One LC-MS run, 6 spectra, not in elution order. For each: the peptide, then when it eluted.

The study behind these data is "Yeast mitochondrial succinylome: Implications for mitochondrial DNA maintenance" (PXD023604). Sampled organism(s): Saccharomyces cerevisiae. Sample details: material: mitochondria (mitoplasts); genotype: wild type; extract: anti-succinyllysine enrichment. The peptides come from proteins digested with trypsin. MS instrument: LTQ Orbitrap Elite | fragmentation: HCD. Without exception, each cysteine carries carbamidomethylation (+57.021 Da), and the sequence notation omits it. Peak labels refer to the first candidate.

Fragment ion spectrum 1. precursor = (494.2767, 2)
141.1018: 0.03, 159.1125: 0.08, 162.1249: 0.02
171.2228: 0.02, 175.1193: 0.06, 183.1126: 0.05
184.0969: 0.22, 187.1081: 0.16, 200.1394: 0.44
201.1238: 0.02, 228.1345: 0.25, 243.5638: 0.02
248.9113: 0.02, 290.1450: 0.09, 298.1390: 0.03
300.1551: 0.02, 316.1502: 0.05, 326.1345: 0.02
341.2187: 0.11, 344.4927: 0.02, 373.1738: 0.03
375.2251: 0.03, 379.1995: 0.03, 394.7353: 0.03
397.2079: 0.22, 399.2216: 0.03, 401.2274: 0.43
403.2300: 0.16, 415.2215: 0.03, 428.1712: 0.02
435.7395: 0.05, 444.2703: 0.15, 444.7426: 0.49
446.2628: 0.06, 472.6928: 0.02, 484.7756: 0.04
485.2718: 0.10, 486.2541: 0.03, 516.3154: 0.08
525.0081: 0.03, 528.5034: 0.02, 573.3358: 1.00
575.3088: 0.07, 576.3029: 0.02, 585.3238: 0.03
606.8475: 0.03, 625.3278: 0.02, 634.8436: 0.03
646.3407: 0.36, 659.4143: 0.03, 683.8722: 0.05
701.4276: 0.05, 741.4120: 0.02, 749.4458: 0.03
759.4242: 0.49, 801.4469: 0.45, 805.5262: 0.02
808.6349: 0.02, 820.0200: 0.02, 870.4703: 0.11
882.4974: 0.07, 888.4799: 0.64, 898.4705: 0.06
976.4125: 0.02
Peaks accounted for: {"y1 +R": 175.1193, "y2 +D": 290.1450, "y3 +L": 403.2300, "y4 +L": 516.3154, "y5 +G": 573.3358, "y6 +K(succ)": 801.4469, "y6++": 401.2274, "y7 +S": 888.4799, "y7++": 444.7426, "b2 +VS": 187.1081, "b3 +K(succ)": 415.2215, "b5 +GL": 585.3238, "y7-H2O": 870.4703, "y7-H2O++": 435.7395, "b3-H2O": 397.2079, "a2": 159.1125, "precursor-H2O++": 485.2718, "internal SK(succ)-H2O": 298.1390, "internal SK(succ)": 316.1502, "internal SK(succ)G": 373.1738, "internal K(succ)GL": 399.2216, "internal SK(succ)GL": 486.2541}
Possible sequences:
#1 VSK(succ)GLLDR 99%
Retention time: 81.0 min

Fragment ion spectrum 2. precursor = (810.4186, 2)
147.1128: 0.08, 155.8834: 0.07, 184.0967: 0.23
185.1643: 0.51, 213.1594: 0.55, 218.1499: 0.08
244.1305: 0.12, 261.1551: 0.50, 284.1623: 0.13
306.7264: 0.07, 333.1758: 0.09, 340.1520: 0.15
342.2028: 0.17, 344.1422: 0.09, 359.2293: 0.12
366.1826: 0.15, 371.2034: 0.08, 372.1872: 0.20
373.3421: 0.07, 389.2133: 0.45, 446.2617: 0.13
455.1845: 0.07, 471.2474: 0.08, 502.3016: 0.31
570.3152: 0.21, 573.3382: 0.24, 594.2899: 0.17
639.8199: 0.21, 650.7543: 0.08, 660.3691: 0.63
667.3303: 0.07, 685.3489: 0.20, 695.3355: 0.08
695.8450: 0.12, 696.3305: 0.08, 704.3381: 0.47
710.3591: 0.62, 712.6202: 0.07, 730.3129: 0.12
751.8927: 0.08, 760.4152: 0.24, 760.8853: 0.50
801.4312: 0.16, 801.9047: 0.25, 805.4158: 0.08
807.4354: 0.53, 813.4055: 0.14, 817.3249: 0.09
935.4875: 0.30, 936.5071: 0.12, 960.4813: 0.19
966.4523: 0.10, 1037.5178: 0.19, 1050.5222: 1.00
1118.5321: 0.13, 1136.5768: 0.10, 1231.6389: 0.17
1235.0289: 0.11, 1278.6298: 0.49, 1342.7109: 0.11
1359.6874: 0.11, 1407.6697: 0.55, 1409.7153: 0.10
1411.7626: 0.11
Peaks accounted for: {"y1 +K": 147.1128, "y2 +N": 261.1551, "y3 +Q": 389.2133, "y4 +L": 502.3016, "y5 +A": 573.3382, "y6 +S": 660.3691, "y7 +F": 807.4354, "y8 +Q": 935.4875, "y9 +D": 1050.5222, "y10 +K(succ)": 1278.6298, "y10++": 639.8199, "y11 +E": 1407.6697, "y11++": 704.3381, "y12++ +L": 760.8853, "b2 +VL": 213.1594, "b3 +E": 342.2028, "b4 +K(succ)": 570.3152, "b5 +D": 685.3489, "b6 +Q": 813.4055, "b7 +F": 960.4813, "b9 +SA": 1118.5321, "b10 +L": 1231.6389, "b11 +Q": 1359.6874, "y2-NH3": 244.1305, "y3-H2O": 371.2034, "y3-NH3": 372.1872, "y11-H2O++": 695.3355, "y12-H2O++": 751.8927, "b5-H2O": 667.3303, "a2": 185.1643, "precursor-NH3++": 801.9047, "internal LEK(succ)": 471.2474}
Possible sequences:
#1 VLEK(succ)DQFSALQNK 99%
Retention time: 104.5 min

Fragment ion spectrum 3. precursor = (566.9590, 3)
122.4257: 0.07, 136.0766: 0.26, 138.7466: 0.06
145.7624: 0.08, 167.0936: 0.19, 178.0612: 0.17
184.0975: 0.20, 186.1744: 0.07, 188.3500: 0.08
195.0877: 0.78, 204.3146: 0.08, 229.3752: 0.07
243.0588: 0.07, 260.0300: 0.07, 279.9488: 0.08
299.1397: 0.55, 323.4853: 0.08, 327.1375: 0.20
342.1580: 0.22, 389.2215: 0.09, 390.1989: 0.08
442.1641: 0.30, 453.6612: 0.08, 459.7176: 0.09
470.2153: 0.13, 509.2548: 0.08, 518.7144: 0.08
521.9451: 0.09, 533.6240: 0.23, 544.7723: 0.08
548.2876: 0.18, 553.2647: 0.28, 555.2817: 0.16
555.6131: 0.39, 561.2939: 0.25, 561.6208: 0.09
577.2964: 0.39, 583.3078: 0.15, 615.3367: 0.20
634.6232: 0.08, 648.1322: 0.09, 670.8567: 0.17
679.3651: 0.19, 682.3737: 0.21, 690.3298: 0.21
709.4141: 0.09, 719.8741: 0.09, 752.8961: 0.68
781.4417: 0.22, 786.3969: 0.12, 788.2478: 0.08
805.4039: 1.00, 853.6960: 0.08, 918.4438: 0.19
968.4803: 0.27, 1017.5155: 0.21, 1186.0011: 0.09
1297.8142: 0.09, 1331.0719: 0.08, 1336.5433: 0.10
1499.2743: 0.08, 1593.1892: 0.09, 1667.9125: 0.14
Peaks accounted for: {"y4": 390.1989, "y5 +Y": 553.2647, "y6 +H": 690.3298, "y7 +K(succ)": 918.4438, "y7++": 459.7176, "y8 +V": 1017.5155, "y8++": 509.2548, "y10++ +LV": 615.3367, "y11++ +Q": 679.3651, "y12++ +F": 752.8961, "b2 +GH": 195.0877, "b3 +F": 342.1580, "b4 +Q": 470.2153, "b5 +L": 583.3078, "b6 +V": 682.3737, "b7 +V": 781.4417, "b11++": 719.8741, "y11-NH3++": 670.8567, "a2": 167.0936, "precursor-NH3+++": 561.2939, "internal FQL": 389.2215, "immonium Y": 136.0766}
Possible sequences:
#1 GHFQLVVK(succ)HYEGGK 99%
Retention time: 87.4 min

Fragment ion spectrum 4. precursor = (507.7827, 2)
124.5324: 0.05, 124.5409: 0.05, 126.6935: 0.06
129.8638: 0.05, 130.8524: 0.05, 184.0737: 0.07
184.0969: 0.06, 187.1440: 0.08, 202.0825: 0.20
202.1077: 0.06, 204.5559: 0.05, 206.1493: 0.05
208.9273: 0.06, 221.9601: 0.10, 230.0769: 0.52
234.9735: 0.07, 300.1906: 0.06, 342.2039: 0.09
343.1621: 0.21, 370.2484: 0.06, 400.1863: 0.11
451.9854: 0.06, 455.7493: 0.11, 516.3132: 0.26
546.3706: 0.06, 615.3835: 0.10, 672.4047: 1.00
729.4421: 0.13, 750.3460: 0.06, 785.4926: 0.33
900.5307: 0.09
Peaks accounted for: {"y3 +LK(succ)R": 516.3132, "y4 +V": 615.3835, "y5 +G": 672.4047, "y6 +L": 785.4926, "y7 +D": 900.5307, "b2 +ND": 230.0769, "b3 +L": 343.1621, "b4 +G": 400.1863, "a2": 202.0825, "internal LK(succ)": 342.2039}
Possible sequences:
#1 NDLGVLK(succ)R 99%
Retention time: 87.7 min

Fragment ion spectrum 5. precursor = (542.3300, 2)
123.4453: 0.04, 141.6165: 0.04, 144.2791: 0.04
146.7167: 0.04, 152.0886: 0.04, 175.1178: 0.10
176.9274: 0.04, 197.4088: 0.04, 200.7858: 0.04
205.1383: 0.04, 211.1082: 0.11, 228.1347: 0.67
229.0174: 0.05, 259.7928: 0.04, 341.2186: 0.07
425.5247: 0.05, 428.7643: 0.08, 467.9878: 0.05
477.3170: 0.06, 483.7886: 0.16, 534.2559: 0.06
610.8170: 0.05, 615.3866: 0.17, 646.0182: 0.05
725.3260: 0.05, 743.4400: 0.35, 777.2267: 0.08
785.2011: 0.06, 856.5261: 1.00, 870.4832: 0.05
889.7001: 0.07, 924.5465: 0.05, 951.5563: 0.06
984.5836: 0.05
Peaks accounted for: {"y1 +R": 175.1178, "y4 +K(succ)LV": 615.3866, "y5 +Q": 743.4400, "y6 +I": 856.5261, "y6++": 428.7643, "y7 +Q": 984.5836, "b2 +VQ": 228.1347, "b3 +I": 341.2186, "b2-NH3": 211.1082}
Possible sequences:
#1 VQIQK(succ)LVR 99%
Retention time: 93.9 min

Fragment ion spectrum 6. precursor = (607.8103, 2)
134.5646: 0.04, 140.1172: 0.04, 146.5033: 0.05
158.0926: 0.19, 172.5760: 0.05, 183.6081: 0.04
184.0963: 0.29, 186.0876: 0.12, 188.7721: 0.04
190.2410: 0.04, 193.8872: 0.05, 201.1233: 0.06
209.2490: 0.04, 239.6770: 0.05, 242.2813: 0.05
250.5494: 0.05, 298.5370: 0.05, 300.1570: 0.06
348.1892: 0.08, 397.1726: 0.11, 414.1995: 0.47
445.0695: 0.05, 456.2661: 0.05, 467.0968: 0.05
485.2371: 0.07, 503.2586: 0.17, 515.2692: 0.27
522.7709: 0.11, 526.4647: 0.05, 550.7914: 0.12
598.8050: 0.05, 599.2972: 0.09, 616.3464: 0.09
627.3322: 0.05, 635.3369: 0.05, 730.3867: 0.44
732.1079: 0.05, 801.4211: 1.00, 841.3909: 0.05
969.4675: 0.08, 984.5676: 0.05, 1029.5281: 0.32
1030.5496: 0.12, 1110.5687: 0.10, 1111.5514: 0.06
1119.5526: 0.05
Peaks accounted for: {"y4": 503.2586, "y5 +L": 616.3464, "y6 +N": 730.3867, "y7 +A": 801.4211, "y8 +K(succ)": 1029.5281, "y8++": 515.2692, "y9++ +A": 550.7914, "b2 +NA": 186.0876, "b3 +K(succ)": 414.1995, "b4 +A": 485.2371, "b8": 969.4675, "y5-NH3++": 300.1570, "b3-NH3": 397.1726, "a2": 158.0926, "precursor-H2O++": 598.8050, "precursor-NH3++": 599.2972}
Possible sequences:
#1 NAK(succ)ANLEQAR 99%
Retention time: 63.1 min